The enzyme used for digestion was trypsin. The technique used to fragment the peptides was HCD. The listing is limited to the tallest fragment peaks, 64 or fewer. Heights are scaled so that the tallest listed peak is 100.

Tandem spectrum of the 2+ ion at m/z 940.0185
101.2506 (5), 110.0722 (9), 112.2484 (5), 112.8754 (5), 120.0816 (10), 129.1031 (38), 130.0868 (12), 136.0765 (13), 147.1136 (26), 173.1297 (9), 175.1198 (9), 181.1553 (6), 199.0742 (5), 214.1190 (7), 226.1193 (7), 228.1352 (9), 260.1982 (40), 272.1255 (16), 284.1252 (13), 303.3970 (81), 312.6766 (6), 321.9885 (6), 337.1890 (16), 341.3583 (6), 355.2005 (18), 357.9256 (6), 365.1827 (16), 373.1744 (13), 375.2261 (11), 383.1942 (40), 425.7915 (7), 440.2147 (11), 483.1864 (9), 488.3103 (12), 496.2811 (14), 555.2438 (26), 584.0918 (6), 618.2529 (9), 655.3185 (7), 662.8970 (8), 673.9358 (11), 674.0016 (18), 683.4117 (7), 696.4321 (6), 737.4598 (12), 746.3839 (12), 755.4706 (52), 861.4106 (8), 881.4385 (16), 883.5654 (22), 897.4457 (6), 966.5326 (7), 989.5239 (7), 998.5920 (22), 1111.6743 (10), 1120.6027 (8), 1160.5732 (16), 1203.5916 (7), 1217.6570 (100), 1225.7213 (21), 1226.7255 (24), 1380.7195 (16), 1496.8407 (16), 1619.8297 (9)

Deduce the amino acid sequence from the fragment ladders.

Precursor: m/z 940.0185; charge: 2+; neutral mass: 1878.022 Da.

Series: y; read from: C-terminus; start: water plus a proton (19.018):
y1 147.1136: +128.0958 = K
y2 260.1982: +113.0846 = L/I
y3 375.2261: +115.0279 = D
y4 488.3103: +113.0842 = L/I
y? 755.4706: +267.1603 = a gap that this step does not resolve
y? 883.5654: +128.0948 = K
y? 998.5920: +115.0266 = D
y? 1111.6743: +113.0823 = L/I
y? 1225.7213: +114.0470 = N
y? 1496.8407: +271.1194 = a gap, perhaps D + R
End of the y ladder to MH+: 382.19 = a gap that this step does not resolve

Series: b; read from: N-terminus; start: a proton (1.007):
b? 284.1252: +283.1179 = a gap, perhaps P + W
b? 383.1942: +99.0690 = V
b? 440.2147: +57.0205 = G
b? 555.2438: +115.0291 = D
b? 881.4385: +326.1947 = a gap that this step does not resolve
b? 1619.8297: +738.3912 = a gap that this step does not resolve
Remainder from the last b ion to MH+ minus water: 241.19 = a gap, perhaps K + L/I

Joining the ladders at b 555.2438 and y 1225.7213: 99.07 = V

Sequence with mass gaps: <gap 283.1179>VGDVNLDK<gap 267.1603>LDLK. Leu and Ile weigh the same, so both are written L.

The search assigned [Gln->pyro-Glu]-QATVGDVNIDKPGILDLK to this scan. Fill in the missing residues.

[Gln->pyro-Glu]-QAT weighs 283.117, for the gap of 283.1179.
PGI weighs 267.158, for the gap of 267.1603.
The whole peptide comes to 1878.010 Da, against 1878.022 measured.

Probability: 99%
Fragment annotation: y1 +K = 147.1136, y2 +L = 260.1982, y3 +D = 375.2261, y4 +L = 488.3103, y7 +PGI = 755.4706, y8 +K = 883.5654, y9 +D = 998.5920, y10 +I = 1111.6743, y11 +N = 1225.7213, y12^2+ +V = 662.8970, y14 +GD = 1496.8407, b3 +[Gln->pyro-Glu]-QAT = 284.1252, b4 +V = 383.1942, b5 +G = 440.2147, b6 +D = 555.2438, b9 +VNI = 881.4385, b16 = 1619.8297, y1-18 = 129.1031, y1-17 = 130.0868, y7-18 = 737.4598, b4-18 = 365.1827, a4 = 355.2005, internal VGD = 272.1255, internal TVGD = 373.1744, internal PGILD = 496.2811, y11 M+1 = 1226.7255